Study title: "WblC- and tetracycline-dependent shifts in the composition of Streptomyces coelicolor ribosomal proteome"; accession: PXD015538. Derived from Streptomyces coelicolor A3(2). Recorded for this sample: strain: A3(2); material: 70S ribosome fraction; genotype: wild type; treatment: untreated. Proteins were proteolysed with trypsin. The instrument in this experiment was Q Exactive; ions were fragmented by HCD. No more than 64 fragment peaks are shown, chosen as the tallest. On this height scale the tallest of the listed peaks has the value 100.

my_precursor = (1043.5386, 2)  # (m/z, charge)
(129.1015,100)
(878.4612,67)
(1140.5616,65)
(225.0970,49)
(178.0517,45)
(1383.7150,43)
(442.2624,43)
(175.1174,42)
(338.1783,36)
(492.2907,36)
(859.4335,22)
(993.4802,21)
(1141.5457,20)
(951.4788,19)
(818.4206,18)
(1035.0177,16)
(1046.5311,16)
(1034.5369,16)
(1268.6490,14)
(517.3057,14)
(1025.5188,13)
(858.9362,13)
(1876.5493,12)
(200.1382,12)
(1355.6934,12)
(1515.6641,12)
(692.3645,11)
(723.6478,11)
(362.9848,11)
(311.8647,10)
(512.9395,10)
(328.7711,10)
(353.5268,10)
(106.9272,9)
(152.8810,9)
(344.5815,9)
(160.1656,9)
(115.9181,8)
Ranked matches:
#1 LAKETSTSKFDGTVEVAFR	high
PTMs: none
Molecular formula: C92H148N24O31
Monoisotopic mass: 2085.0742 Da
Intensity explained: 43%
Cleavages seen: 9 of 18
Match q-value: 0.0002
Observed mass: 2085.063 Da
Identified fragments: 175.12 -> y1, 200.14 -> int. AK, 442.26 -> b4, 492.29 -> y4, 818.42 -> b8, 878.46 -> y8, 951.48 -> y17++, 993.48 -> y9, 1034.54 -> parent-H2O++, 1035.02 -> parent-NH3++, 1140.56 -> y10, 1268.65 -> y11, 1355.69 -> y12